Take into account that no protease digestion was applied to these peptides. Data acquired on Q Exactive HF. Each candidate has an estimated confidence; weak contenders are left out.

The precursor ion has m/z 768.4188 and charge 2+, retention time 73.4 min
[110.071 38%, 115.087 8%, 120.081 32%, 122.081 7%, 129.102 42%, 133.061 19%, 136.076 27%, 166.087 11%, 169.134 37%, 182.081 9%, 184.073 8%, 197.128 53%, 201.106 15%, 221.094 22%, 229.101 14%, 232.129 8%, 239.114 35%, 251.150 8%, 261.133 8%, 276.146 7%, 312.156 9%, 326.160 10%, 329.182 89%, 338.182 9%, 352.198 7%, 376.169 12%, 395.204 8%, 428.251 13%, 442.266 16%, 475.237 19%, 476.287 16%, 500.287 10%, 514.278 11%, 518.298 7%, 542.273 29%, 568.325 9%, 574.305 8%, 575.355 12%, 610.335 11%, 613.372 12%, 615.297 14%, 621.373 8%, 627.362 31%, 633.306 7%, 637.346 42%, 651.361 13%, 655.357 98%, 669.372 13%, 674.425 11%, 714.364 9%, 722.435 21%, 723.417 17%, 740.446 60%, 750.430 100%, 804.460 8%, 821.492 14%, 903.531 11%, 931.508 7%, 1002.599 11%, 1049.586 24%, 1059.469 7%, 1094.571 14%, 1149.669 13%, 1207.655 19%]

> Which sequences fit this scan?
GTPMFVVKAYLPVN, confident, 99%

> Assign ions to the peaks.
immonium F 120.081
y1 133.061
immonium Y 136.076
y2 232.129
y3-NH3 312.156
y3 329.182
int. PMF 376.169
y4 442.266
int. PMFV 475.237
int. KAYL 476.287
int. PMFVV 574.305
b6-H2O 615.297
b6 633.306
b7-H2O 714.364
y7 804.460
y8 903.531
b9 931.508
y9 1002.599
b10 1094.571
y10 1149.669
b11 1207.655

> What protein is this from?
Elongation factor 2 (EEF2, P13639, Homo sapiens), residues 778 to 791.

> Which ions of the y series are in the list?
y1, y2, y3, y4, y7, y8, y9 and y10.